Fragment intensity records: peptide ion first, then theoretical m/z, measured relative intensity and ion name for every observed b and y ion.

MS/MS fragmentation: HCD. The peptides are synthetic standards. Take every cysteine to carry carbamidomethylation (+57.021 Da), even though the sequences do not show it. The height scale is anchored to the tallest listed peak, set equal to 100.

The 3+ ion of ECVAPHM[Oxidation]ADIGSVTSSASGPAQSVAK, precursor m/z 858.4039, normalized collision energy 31
147.113[50.0] <y1+>
159.113[1.6] <y3++>
218.150[61.8] <y2+>
317.218[7.3] <y3+>
350.703[15.9] <y7++>
404.250[34.4] <y4+>
421.170[1.3] <b7++>
422.730[6.5] <y9++>
570.744[13.0] <b10++>
599.255[22.2] <b11++>
603.346[7.2] <y6+>
645.338[4.9] <y14++>
700.399[50.2] <y7+>
742.829[14.6] <b14++>
757.420[60.7] <y8+>
829.861[4.9] <b16++>
831.421[1.4] <y18++>
844.452[100.0] <y9+>
865.380[17.9] <b17++>
908.896[1.3] <b18++>
915.489[59.0] <y10+>
937.406[7.9] <b19++>
985.933[11.3] <b20++>
1002.521[55.2] <y11+>
1089.553[18.4] <y12+>
1190.601[36.2] <y13+>
1197.503[3.2] <b11+>
1433.723[3.4] <y16+>
1873.806[5.0] <b19+>

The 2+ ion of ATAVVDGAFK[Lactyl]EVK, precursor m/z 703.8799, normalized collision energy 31
147.113[12.5] <y1+>
173.092[23.4] <b2+>
244.129[63.5] <b3+>
246.181[8.9] <y2+>
343.198[52.3] <b4+>
375.224[12.2] <y3+>
442.266[5.3] <b5+>
483.251[2.1] <y8++>
532.785[1.1] <y9++>
575.340[20.3] <y4+>
582.319[0.2] <y10++>
614.314[0.5] <b7+>
617.838[0.7] <y11++>
685.352[1.9] <b8+>
722.408[16.8] <y5+>
793.445[7.4] <y6+>
850.467[53.1] <y7+>
965.494[91.8] <y8+>
1064.562[100.0] <y9+>
1163.631[19.6] <y10+>
1234.668[9.3] <y11+>
1335.715[0.3] <y12+>

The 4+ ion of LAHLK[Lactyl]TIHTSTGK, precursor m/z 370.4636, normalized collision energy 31
147.113[30.6] <y1+>
185.128[6.7] <b2+>
204.134[13.7] <y2+>
247.134[0.8] <y5++>
305.182[12.8] <y3+>
315.664[18.7] <y6++>
318.197[1.3] <b5++>
322.187[27.0] <b3+>
329.531[2.3] <b8+++>
368.721[1.0] <b6++>
372.206[4.1] <y7++>
392.214[17.8] <y4+>
422.730[5.8] <y8++>
432.242[35.2] <y11+++>
435.271[2.4] <b4+>
444.914[1.2] <b12+++>
455.921[100.0] <y12+++>
493.262[24.0] <y5+>
493.793[3.1] <b8++>
522.788[25.0] <y9++>
544.317[3.6] <b9++>
579.330[34.9] <y10++>
630.321[11.9] <y6+>
635.388[1.3] <b5+>
647.859[3.0] <y11++>
666.867[1.4] <b12++>
736.435[5.4] <b6+>
743.405[4.0] <y7+>
844.452[10.3] <y8+>
1044.568[2.6] <y9+>

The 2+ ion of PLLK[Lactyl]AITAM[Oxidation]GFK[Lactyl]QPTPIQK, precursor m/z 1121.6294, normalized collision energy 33
147.113[14.5] <y1+>
211.144[80.6] <b2+>
275.171[23.4] <y2+>
324.228[38.1] <b3+>
485.308[100.0] <y4+>
524.344[53.2] <b4+>
595.381[57.9] <b5+>
683.409[86.5] <y6+>
708.465[18.8] <b6+>
1215.673[21.0] <y10+>

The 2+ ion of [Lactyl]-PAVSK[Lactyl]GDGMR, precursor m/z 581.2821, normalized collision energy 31
170.081[73.5] <b1+>
175.119[60.1] <y1+>
241.118[100.0] <b2+>
340.187[33.6] <b3+>
342.682[10.4] <b6++>
363.181[34.5] <y3+>
368.176[9.6] <y6++>
400.195[8.5] <b7++>
411.692[7.3] <y7++>
478.208[8.2] <y4+>
535.229[47.2] <y5+>
684.356[7.1] <b6+>
735.345[24.6] <y6+>
799.383[1.8] <b7+>
822.377[98.1] <y7+>
856.405[3.0] <b8+>
921.446[20.7] <y8+>
992.483[19.9] <y9+>

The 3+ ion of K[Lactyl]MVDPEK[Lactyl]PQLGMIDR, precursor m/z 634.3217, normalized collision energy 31
175.119[62.4] <y1+>
290.146[13.4] <y2+>
296.150[3.7] <y5++>
322.160[3.1] <b5++>
332.164[22.2] <b2+>
403.230[10.3] <y3+>
416.721[1.0] <y7++>
431.232[18.7] <b3+>
465.247[43.0] <y8++>
486.739[1.3] <b7++>
535.265[9.4] <b8++>
546.259[64.6] <b4+>
565.305[7.3] <y9++>
591.292[76.6] <y5+>
599.295[9.9] <b9++>
643.312[3.4] <b5+>
678.353[7.0] <y11++>
704.376[52.9] <y6+>
772.355[26.7] <b6+>
806.410[0.5] <b13++>
832.435[19.8] <y7+>
929.487[100.0] <y8+>
972.471[14.3] <b7+>
1129.603[0.8] <y9+>
1197.582[2.0] <b9+>
1258.646[0.8] <y10+>

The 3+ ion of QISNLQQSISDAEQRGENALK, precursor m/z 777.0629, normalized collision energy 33
147.113[63.4] <y1+>
242.150[71.8] <b2+>
260.197[30.3] <y2+>
316.174[8.7] <y6++>
329.182[19.8] <b3+>
331.234[9.1] <y3+>
443.225[25.3] <b4+>
445.277[22.7] <y4+>
458.254[20.7] <y8++>
556.309[7.4] <b5+>
558.294[39.4] <y10++>
615.807[11.5] <y11++>
631.341[13.3] <y6+>
659.323[43.4] <y12++>
684.367[4.5] <b6+>
715.865[27.7] <y13++>
759.381[88.3] <y14++>
787.442[7.2] <y7+>
823.411[57.1] <y15++>
878.435[38.6] <b16++>
887.440[57.7] <y16++>
915.501[22.1] <y8+>
943.982[33.4] <y17++>
1001.003[18.8] <y18++>
1035.496[14.8] <b19++>
1044.519[100.0] <y19++>
1092.038[6.3] <b20++>
1101.062[7.7] <y20++>
1115.580[45.0] <y10+>
1230.607[28.1] <y11+>
1317.639[72.1] <y12+>
1430.723[13.9] <y13+>
1517.755[39.6] <y14+>
1645.814[17.1] <y15+>
1773.873[6.0] <y16+>

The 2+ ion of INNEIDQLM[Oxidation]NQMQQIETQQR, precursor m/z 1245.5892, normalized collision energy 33
175.119[53.6] <y1+>
228.134[20.9] <b2+>
303.178[28.1] <y2+>
342.177[33.4] <b3+>
431.236[32.1] <y3+>
471.220[60.7] <b4+>
532.284[89.6] <y4+>
584.304[19.6] <b5+>
661.326[100.0] <y5+>
774.410[52.7] <y6+>
902.469[44.6] <y7+>
1030.528[57.9] <y8+>
1161.568[48.2] <y9+>
1289.627[31.7] <y10+>
1403.670[45.9] <y11+>